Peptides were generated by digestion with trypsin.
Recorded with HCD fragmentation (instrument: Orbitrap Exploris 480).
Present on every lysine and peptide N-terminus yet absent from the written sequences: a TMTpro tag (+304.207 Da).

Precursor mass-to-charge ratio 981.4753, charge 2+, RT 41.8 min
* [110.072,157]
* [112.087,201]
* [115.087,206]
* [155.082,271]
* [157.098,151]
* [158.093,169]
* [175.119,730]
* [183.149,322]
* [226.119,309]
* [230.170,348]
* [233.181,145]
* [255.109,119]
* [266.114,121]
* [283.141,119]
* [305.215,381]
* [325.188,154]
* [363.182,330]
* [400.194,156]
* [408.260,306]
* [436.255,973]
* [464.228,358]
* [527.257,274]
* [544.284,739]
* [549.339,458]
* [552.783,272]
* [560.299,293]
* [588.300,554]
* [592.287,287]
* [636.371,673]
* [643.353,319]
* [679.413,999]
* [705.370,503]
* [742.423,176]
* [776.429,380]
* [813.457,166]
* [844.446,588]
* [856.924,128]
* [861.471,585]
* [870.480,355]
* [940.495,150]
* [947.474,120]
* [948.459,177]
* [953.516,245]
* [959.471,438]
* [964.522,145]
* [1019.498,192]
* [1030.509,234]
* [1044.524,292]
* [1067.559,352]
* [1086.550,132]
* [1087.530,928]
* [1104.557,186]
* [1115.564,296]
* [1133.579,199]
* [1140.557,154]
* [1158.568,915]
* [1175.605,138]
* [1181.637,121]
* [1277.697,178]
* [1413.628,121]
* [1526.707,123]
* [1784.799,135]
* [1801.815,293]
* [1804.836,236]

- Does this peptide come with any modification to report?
  Yes, list trioxidation on C4.

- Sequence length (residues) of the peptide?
  The peptide is 15 residues long.

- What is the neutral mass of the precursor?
  It comes to 1960.936 Da, via (m/z − 1.00728) × 2.

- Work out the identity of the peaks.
  175.119: y1, 363.182: y3, 464.228: y4, 592.287: y5, 705.370: y6, 861.471: y7, 1104.557: y10, 552.783: y10^2, 1175.605: y11, 588.300: y11^2, 1413.628: y13, 1526.707: y14, 436.255: b1, 549.339: b2, 636.371: b3, 158.093: y1-17, 844.446: y7-17, 959.471: y8-17, 1030.509: y9-17, 1086.550: y10-18, 1087.530: y10-17, 1158.568: y11-17, 408.260: a1, 400.194: GADR internal, 112.087: immonium R-17, 305.215: tag ion

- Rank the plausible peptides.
  MLSC(triox)AGADRLQTGMR - 0.90